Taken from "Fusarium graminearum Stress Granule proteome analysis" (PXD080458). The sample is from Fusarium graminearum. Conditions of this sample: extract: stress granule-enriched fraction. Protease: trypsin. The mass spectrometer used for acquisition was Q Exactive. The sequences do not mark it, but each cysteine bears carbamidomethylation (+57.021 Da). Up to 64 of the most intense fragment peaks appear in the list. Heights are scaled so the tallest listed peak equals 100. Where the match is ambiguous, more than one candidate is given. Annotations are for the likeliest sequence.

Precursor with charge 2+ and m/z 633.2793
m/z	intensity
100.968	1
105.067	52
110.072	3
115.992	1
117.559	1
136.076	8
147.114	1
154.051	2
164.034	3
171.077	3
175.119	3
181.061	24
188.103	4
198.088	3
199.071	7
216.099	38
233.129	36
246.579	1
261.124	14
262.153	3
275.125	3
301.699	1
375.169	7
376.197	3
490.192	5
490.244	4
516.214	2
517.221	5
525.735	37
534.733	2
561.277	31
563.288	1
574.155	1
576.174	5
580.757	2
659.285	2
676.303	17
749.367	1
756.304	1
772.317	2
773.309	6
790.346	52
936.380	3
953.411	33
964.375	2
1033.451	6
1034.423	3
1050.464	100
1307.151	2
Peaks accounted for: 175.119 -> y(1), 262.153 -> y(2), 376.197 -> y(3), 490.244 -> y(4), 561.277 -> y(5), 676.303 -> y(6), 790.346 -> y(7), 953.411 -> y(8), 1050.464 -> y(9), 525.735 -> y(9)++, 216.099 -> b(2), 936.380 -> y(8)-NH3, 517.221 -> y(9)-NH3++, 580.757 -> y(10)-H2O++, 198.088 -> b(2)-H2O, 199.071 -> b(2)-NH3, 188.103 -> a(2), 233.129 -> int PY-CO, 261.124 -> int PY, 375.169 -> int PYN, 490.192 -> int PYND, 136.076 -> immonium Y
ID: SQPYNDANNSR [0.99]
Modifications: none
Calculated monoisotopic mass: 1264.5432 Da
Precursor mass error: +0.6 ppm
Backbone bonds with an ion: 9 of 10
Protein: Uncharacterized protein (FUG_LOCUS580565, A0A2H3GCK4)
Organism: Gibberella zeae
Neutral mass: 1264.544 Da
Residues whose order the peaks leave open: S1-Q2